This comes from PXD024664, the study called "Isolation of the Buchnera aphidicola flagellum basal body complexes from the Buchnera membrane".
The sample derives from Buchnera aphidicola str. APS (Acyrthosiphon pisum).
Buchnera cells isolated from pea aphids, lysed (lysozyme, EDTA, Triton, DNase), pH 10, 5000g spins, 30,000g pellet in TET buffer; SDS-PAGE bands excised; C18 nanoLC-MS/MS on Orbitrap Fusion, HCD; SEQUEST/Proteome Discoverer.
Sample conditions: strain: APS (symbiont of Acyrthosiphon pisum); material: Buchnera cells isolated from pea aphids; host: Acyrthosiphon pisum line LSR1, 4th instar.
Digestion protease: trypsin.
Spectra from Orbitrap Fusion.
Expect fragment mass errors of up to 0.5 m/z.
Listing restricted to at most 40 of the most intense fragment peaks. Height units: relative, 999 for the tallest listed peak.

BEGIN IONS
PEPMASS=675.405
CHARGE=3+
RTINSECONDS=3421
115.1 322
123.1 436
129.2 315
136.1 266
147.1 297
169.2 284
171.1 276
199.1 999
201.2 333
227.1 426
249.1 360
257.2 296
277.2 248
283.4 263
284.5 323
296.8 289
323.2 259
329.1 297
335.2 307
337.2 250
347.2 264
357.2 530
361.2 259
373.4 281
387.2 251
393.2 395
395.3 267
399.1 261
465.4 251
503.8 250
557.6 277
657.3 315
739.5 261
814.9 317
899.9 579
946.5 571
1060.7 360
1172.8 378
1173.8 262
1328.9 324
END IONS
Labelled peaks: 147.1 -> y1+; 946.5 -> y8+; 1172.8 -> y10+; 1328.9 -> y12+; 814.9 -> y15++; 899.9 -> y17++; 227.1 -> b2+; 284.5 -> b3+; 129.2 -> y1-H2O+; 257.2 -> y2-H2O+; 199.1 -> a2+; 1173.8 -> y10+ iso1
Hits: {"IIGIGEIGVLISDELNIKK": "strong, 90%"}
Modified residues: none; Theoretical neutral mass: 2023.1929 Da; Bonds covered: 7 of 18; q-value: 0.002; Measured neutral mass: 2023.193 Da; Order not shown by the fragments: G5-I7, G8-V9, S12-K18